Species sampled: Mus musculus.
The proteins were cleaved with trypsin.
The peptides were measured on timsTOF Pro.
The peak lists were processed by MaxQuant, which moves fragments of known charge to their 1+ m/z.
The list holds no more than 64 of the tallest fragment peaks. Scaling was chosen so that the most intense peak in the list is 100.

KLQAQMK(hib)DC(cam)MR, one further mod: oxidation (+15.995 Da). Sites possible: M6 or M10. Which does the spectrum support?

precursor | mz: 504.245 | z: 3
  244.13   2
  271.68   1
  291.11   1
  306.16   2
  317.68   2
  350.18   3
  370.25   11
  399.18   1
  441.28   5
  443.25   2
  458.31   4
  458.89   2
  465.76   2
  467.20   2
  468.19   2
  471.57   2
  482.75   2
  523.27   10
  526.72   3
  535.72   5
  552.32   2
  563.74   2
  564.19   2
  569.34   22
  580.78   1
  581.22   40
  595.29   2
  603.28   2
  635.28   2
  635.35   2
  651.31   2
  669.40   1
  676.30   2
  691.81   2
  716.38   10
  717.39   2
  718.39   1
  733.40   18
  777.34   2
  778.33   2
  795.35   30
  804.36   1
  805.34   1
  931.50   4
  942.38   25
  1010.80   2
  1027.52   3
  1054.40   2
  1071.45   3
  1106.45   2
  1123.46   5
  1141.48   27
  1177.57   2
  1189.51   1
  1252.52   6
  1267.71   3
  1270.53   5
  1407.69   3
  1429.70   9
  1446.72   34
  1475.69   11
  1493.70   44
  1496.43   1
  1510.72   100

When tested against b8(2+) at 523.27, y4 at 581.22 and y5 at 795.35, the placement at M6 holds and the placement at M10 does not. Site assignment: M6 (KLQAQM(ox)K(hib)DC(cam)MR).

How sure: very likely, 90%
Fragment ions: 291.11 (y4(2+)), 306.16 (y2), 350.18 (b6-NH3(2+)), 370.25 (b3), 441.28 (b4), 465.76 (b7(2+)), 523.27 (b8(2+)), 526.72 (y7-H2O(2+)), 535.72 (y7(2+)), 552.32 (b5-NH3), 564.19 (y4-NH3), 569.34 (b5), 581.22 (y4), 603.28 (b9(2+)), 635.28 (y9(2+)), 691.81 (y10(2+)), 716.38 (b6), 777.34 (y5-H2O), 778.33 (y5-NH3), 795.35 (y5), 942.38 (y6), 1027.52 (b8-H2O), 1123.46 (y8-H2O), 1141.48 (y8), 1252.52 (y9-NH3), 1510.72 (parent)